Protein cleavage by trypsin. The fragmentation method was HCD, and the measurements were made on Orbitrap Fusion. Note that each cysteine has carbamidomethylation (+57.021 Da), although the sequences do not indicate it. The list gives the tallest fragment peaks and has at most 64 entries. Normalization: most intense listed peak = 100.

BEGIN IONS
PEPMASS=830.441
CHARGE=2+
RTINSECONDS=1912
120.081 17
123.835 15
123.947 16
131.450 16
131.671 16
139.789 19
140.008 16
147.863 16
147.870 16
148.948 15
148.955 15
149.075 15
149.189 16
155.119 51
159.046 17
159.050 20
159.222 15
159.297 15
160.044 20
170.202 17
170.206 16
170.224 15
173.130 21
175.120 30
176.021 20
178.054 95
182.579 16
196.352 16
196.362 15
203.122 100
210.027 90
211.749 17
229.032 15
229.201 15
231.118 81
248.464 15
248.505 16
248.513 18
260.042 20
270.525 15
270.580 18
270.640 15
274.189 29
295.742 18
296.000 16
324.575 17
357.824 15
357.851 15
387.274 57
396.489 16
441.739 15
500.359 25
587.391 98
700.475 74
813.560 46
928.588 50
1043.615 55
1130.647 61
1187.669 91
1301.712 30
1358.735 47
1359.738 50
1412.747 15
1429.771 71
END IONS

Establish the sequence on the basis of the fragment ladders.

With a charge of 2+, the precursor at m/z 830.441 amounts to 1658.867 Da as a neutral molecule.

Here is the y series, read from the C-terminus and starting from water plus a proton (19.018):
y1 175.120: +156.102 = R
y2 274.189: +99.069 = V
y3 387.274: +113.085 = L/I
y4 500.359: +113.085 = L/I
y5 587.391: +87.032 = S
y6 700.475: +113.084 = L/I
y7 813.560: +113.085 = L/I
y8 928.588: +115.028 = D
y9 1043.615: +115.027 = D
y10 1130.647: +87.032 = S
y11 1187.669: +57.022 = G
y12 1301.712: +114.043 = N
y13 1358.735: +57.023 = G
y14 1429.771: +71.036 = A
Difference between MH+ and the last y ion: 230.10 = a gap consistent with E + T, or M + V

Sequence with mass gaps: (230.10 Da)AGNGSDDLLSLLVR. L stands for leucine or isoleucine, which have the same mass.

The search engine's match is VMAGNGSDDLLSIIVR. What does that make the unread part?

- VM: calculated 230.109, observed 230.10
Total: 1658.866 Da calculated, 1658.867 Da from the precursor.

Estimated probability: 99%
What each peak is: a2 at 203.122 | y5 at 587.391 | y11 at 1187.669 | b2 at 231.118 | y6 at 700.475 | y14 at 1429.771 | y10 at 1130.647 | y3 at 387.274 | y9 at 1043.615 | y13 isotope at 1359.738 | y8 at 928.588 | y13 at 1358.735 | y7 at 813.560 | y12 at 1301.712 | y1 at 175.120 | y2 at 274.189 | y4 at 500.359 | y14-NH3 at 1412.747